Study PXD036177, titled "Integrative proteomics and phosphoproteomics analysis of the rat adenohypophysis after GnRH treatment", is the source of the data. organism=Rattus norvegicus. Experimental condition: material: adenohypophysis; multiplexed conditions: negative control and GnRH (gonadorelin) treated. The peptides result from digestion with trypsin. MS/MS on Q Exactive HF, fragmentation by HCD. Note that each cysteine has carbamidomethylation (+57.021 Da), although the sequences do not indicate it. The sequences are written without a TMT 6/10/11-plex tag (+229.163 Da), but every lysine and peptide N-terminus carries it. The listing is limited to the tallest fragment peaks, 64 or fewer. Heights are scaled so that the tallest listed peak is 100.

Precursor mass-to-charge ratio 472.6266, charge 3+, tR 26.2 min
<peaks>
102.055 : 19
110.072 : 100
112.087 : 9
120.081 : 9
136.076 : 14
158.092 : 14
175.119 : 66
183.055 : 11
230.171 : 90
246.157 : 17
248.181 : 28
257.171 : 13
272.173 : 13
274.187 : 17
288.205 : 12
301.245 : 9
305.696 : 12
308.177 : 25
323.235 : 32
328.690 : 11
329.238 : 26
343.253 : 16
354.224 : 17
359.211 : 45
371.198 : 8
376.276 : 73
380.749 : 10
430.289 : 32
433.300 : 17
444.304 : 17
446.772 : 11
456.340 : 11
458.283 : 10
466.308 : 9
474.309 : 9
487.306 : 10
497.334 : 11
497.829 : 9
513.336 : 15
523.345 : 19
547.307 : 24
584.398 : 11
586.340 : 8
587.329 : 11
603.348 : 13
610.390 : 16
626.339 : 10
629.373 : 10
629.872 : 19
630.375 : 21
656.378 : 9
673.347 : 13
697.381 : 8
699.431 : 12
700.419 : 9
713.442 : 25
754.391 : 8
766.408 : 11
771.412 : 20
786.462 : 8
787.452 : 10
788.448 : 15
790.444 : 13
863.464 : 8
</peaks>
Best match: VTPEDLKR (prob. 0.98)
Modifications: only the fixed ones
Elemental formula: C57[13C]8H112N14[15N]2O18
Calculated mass: 1414.8550 Da
Precursor error: +2.1 ppm
Bonds covered: 5 of 7
Residues the ladder does not order: P3-E4, L6-K7
Ions assigned: whole tag at 230.171; y1 at 175.119; y3²⁺ at 323.235; b2 at 430.289; b1 at 329.238; b5 at 771.412; Imm-E at 102.055; y1-NH3 at 158.092; y4²⁺ at 380.749; a1 at 301.245; b4 at 656.378; Imm-R-NH3 at 112.087